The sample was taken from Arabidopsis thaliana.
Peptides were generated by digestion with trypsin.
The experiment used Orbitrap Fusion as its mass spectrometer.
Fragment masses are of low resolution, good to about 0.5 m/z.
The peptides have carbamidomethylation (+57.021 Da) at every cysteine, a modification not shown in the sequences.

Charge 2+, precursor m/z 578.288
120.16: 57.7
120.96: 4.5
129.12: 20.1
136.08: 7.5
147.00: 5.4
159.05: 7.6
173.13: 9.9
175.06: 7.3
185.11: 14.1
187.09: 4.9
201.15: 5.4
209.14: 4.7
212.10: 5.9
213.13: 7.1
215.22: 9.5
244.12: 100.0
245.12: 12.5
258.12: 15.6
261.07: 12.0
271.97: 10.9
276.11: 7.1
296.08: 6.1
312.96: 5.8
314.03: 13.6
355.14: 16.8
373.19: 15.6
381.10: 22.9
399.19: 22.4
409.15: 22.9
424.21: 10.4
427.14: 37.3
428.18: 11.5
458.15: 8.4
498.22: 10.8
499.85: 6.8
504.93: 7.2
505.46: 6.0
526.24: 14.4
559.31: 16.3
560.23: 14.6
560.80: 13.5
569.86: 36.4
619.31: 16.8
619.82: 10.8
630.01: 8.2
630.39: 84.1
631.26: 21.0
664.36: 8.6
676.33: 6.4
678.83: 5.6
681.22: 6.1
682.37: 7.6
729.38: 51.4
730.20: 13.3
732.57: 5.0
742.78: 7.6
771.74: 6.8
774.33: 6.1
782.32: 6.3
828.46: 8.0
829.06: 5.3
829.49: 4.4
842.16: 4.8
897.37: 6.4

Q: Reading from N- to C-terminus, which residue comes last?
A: That is lysine (K).

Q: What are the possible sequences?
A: [Gln->pyro-Glu]-QDSLVAWEPK
How sure: 0.99
Other possibilities: none in contention

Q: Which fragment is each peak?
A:
147.00 → y1 +K
244.12 → y2 +P
373.19 → y3 +E
559.31 → y4 +W
630.39 → y5 +A
729.38 → y6 +V
314.03 → b3 +[Gln->pyro-Glu]-QDS
427.14 → b4 +L
526.24 → b5 +V
129.12 → y1-H2O
355.14 → y3-H2O
209.14 → b2-H2O
296.08 → b3-H2O
409.15 → b4-H2O
399.19 → a4
498.22 → a5
159.05 → immonium W
428.18 → b4 isotope
631.26 → y5 isotope
730.20 → y6 isotope

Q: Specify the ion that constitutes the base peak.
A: Ion y2 is the peak at m/z 244.12: the last 2 residues (PK), charge 1+.

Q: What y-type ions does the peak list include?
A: y1, y2, y3, y4, y5 and y6.